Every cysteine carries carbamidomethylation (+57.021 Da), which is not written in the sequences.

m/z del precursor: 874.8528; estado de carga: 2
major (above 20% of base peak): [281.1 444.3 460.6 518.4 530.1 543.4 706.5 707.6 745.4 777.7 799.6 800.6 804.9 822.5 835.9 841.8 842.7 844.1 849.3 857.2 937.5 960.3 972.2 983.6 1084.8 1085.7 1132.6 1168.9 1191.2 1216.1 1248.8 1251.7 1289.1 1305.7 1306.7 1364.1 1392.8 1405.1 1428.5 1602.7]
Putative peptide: AASQCM[Oxidation]FCAYVCHK
Estimated probability: 99%
Could also be: nothing close
Modified residues: oxidation on M6
Elemental formula: C72H109N21O22S4
Calculated mass: 1747.6939 Da
Precursor error: -1.6 ppm
Explained intensity: 32%
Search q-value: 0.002
Source protein: PDZ domain-containing protein 8 (Pdzd8, B9EJ80)
Position in protein: 858-871
Observed mass: 1747.691 Da
Stretches of unproven order: A1-C5, C8-A9, C12-H13
Assigned peaks:
444.3  y3
543.4  y4
706.5  y5
937.5  y7
1084.8  y8
518.4  b5
1305.7  b11
1602.7  b13
707.6  y5 M+1

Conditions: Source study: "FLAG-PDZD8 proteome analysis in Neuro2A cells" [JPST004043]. This one is from Mus musculus. The sample: strain: Neuro2A; material: anti-FLAG immunoprecipitate from whole cell extract; extract: anti-FLAG affinity purification, SDS-PAGE. Digestion: trypsin. The peptides were measured on LTQ Orbitrap. Fragment tolerance: 0.5 m/z.